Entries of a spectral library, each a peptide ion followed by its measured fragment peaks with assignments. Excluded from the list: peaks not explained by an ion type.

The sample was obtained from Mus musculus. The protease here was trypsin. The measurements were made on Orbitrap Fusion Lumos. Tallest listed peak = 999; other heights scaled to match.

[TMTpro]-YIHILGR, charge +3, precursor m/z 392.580
- 110.072[999] "immonium H"
- 112.087[28] "immonium R-NH3"
- 136.076[169] "immonium Y"
- 158.094[69] "y1-NH3"
- 175.119[170] "y1"
- 199.181[35] "internal IL-CO"
- 215.114[105] "y2-NH3"
- 223.157[101] "internal IH-CO"
- 227.176[35] "internal IL"
- 232.142[63] "y2"
- 251.152[51] "internal IH"
- 298.190[76] "y5++"
- 305.217[118] "tag ion"
- 328.200[60] "y3-NH3"
- 345.225[254] "y3"
- 440.283[175] "a1"
- 458.310[271] "y4"
- 468.279[473] "b1"
- 553.366[60] "a2"
- 581.363[279] "b2"
- 595.368[156] "y5"
- 708.460[40] "y6"
ID confidence: almost certain, 99%

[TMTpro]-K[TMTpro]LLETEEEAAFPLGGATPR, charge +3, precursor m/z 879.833
- 120.081[243] "immonium F"
- 175.120[139] "y1"
- 255.147[266] "y2-NH3"
- 272.172[159] "y2"
- 305.216[144] "tag ion"
- 369.265[125] "b1++"
- 425.807[168] "b2++"
- 482.347[214] "b3++"
- 497.275[112] "internal PLGGAT"
- 501.280[67] "y5"
- 546.870[237] "b4++"
- 558.303[287] "y6"
- 597.393[93] "b5++"
- 661.914[217] "b6++"
- 671.385[155] "y7"
- 726.438[367] "b7++"
- 737.518[75] "b1"
- 750.423[66] "y8-H2O"
- 751.412[111] "y8-NH3"
- 768.439[999] "y8"
- 790.959[530] "b8++"
- 826.477[423] "b9++"
- 861.996[220] "b10++"
- 915.506[320] "y9"
- 986.543[339] "y10"
- 1057.583[368] "y11"
- 1186.618[144] "y12"
- 1187.627[181] "y12 isotope"
- 1315.671[136] "y13"
- 1444.716[87] "y14"
- 1445.729[98] "y14 isotope"
- 1545.759[129] "y15"
- 1674.812[72] "y16"
ID confidence: almost certain, 99%

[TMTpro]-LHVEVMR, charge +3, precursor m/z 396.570
- 104.054[36] "immonium M"
- 110.072[999] "immonium H"
- 158.093[30] "y1-NH3"
- 175.120[158] "y1"
- 201.124[58] "internal VE-CO"
- 229.120[88] "internal VE"
- 278.184[65] "b2++"
- 289.135[129] "y2-NH3"
- 305.216[131] "tag ion"
- 306.159[35] "y2"
- 385.705[51] "y6++"
- 390.306[170] "a1"
- 405.232[113] "y3"
- 418.301[537] "b1"
- 527.369[38] "a2"
- 534.272[316] "y4"
- 555.362[103] "b2"
- 633.344[221] "y5"
- 770.390[62] "y6"
ID confidence: almost certain, 99%